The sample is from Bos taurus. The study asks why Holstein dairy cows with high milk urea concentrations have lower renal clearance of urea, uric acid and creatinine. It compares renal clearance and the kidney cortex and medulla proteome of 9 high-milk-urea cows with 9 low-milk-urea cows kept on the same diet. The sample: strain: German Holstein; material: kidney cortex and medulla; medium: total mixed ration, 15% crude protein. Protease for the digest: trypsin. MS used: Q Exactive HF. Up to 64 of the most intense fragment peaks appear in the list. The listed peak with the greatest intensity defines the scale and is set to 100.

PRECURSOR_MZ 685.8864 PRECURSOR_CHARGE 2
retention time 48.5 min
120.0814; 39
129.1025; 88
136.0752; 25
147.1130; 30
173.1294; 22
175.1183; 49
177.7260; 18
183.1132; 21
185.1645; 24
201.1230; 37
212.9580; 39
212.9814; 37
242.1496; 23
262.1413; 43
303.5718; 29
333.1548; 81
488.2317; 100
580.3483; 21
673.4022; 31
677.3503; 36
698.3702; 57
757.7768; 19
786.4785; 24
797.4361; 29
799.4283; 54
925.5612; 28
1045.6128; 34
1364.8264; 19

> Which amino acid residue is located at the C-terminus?
K, lysine.

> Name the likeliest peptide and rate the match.
FNALKVPIPEDK
Conf.: 99%
Alternatives: none

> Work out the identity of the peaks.
147.1130 = y1 | 262.1413 = y2 | 488.2317 = y4 | 698.3702 = y6 | 797.4361 = y7 | 333.1548 = b3 | 673.4022 = b6 | 129.1025 = y1-H2O | 120.0814 = F immonium

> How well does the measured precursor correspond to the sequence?
The mass error is -1.7 ppm, as the calculated m/z is 685.8876.

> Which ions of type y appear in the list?
y1, y2, y4, y6 and y7.

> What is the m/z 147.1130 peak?
m/z 147.1130: y1, the last residue (K), charge 1+.

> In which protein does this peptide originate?
ATP synthase peripheral stalk subunit d, mitochondrial (ATP5PD, P13620), residues 74 to 85 (shared; other genes: 1).